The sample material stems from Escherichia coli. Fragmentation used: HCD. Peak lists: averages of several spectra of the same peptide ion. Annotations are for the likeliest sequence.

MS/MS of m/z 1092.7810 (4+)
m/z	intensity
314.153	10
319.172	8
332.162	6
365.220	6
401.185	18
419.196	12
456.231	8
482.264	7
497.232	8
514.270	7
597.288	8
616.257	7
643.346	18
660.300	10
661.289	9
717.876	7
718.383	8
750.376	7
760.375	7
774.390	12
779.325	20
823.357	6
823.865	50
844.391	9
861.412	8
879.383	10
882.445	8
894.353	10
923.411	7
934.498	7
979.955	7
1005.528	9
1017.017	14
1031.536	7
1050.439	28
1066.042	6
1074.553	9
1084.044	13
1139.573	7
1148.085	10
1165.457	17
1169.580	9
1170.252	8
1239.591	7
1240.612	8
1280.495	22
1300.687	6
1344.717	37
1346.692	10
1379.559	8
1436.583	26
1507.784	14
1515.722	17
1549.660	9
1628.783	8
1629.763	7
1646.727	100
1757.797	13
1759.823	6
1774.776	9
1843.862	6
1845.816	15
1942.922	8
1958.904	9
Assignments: 319.172 is y3, 456.231 is y4, 616.257 is y5, 779.325 is y6, 894.353 is y7, 1050.439 is y9, 1165.457 is y10, 1280.495 is y11, 1379.559 is y12, 1436.583 is y13, 1549.660 is y14, 1646.727 is y15, 823.865 is y15^2+, 1774.776 is y16, 1845.816 is y17, 923.411 is y17^2+, 1958.904 is y18, 979.955 is y18^2+, 332.162 is b3, 419.196 is b4, 861.412 is b8, 879.383 is y16-NH3^2+, 314.153 is b3-H2O, 401.185 is b4-H2O, 514.270 is b5-H2O, 844.391 is b8-NH3, 482.264 is internal-PLGVD, 597.288 is internal-PLGVDD
Proposed peptides:
1. LSMSLNNTPLQGAHIN(+0.98)VVSGN(+0.98)FIIAQPLGVDDGVDYC(+57.02)HSGR (probable)
Mods: deamidation on N16, deamidation on N21 and carbamidomethylation on C37
Elemental formula: C188H295N53O63S2
Monoisotopic mass: 4367.0951 Da
Intensity explained: 56%
Backbone bonds with an ion: 18 of 40
Protein: Amino-acid acetyltransferase (argA, P0A6C5)
Protein positions: 112-152
Protein's organism: Escherichia coli
Stretches of unproven order: L1-M3, L5-T8, P9-I23, G33-V34, S39-R41